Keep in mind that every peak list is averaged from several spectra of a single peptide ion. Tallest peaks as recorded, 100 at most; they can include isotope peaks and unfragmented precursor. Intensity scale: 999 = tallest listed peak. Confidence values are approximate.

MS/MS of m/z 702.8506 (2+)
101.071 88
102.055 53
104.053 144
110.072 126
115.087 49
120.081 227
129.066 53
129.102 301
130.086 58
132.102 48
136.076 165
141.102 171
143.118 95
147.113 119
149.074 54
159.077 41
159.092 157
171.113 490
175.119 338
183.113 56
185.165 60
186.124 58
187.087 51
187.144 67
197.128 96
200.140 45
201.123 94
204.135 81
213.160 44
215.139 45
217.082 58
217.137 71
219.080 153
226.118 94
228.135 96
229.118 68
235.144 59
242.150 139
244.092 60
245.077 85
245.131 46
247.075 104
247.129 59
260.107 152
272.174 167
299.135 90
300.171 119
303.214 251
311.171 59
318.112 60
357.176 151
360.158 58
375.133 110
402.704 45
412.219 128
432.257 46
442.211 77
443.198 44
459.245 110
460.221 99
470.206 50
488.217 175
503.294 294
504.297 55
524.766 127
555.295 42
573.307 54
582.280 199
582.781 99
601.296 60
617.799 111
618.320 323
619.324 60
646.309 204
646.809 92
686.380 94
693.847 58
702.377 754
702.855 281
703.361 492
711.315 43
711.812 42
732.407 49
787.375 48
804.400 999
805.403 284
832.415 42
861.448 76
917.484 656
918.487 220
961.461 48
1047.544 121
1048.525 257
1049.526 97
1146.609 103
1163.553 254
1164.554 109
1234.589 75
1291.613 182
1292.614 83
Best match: IGAN(+0.98)MIWDAEKR
How sure: very strong
Elemental formula: C61H97N17O19S | Theoretical neutral mass: 1403.6867 Da | Explained intensity: 63% | Protein match: Cysteine synthase A (cysK, P0ABK5) | Residues: 45-56 | Taxon: Escherichia coli | Order not fixed by the main ion series: none
Ion assignments:
* 175.119 = y1
* 303.214 = y2
* 432.257 = y3
* 503.294 = y4
* 618.320 = y5
* 804.400 = y6
* 402.704 = y6^2+
* 917.484 = y7
* 459.245 = y7^2+
* 1048.525 = y8
* 524.766 = y8^2+
* 1163.553 = y9
* 582.280 = y9^2+
* 1234.589 = y10
* 617.799 = y10^2+
* 1291.613 = y11
* 646.309 = y11^2+
* 171.113 = b2
* 242.150 = b3
* 357.176 = b4
* 488.217 = b5
* 601.296 = b6
* 787.375 = b7
* 470.206 = b5-H2O
* 143.118 = a2
* 460.221 = a5
* 573.307 = a6
* 693.847 = parent-H2O^2+
* 702.855 = parent^2+
* 101.071 = internal GA-CO
* 129.066 = internal GA
* 217.137 = internal MI-CO
* 219.080 = internal N(+0.98)M-CO
* 244.092 = internal GAN(+0.98)
* 245.131 = internal MI
* 247.075 = internal N(+0.98)M
* 272.174 = internal IW-CO
* 300.171 = internal IW
* 318.112 = internal AN(+0.98)M
* 360.158 = internal N(+0.98)MI
* 375.133 = internal GAN(+0.98)M
* 102.055 = Imm-E
* 104.053 = Imm-M
* 159.092 = Imm-W
* 504.297 = y4 isotope
* 582.781 = y9^2+ isotope
* 619.324 = y5 isotope
* 646.809 = y11^2+ isotope
* 805.403 = y6 isotope
* 918.487 = y7 isotope
* 1049.526 = y8 isotope
* 1164.554 = y9 isotope
* 1292.614 = y11 isotope

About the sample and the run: Sample from Escherichia coli. Method used for fragmentation: HCD.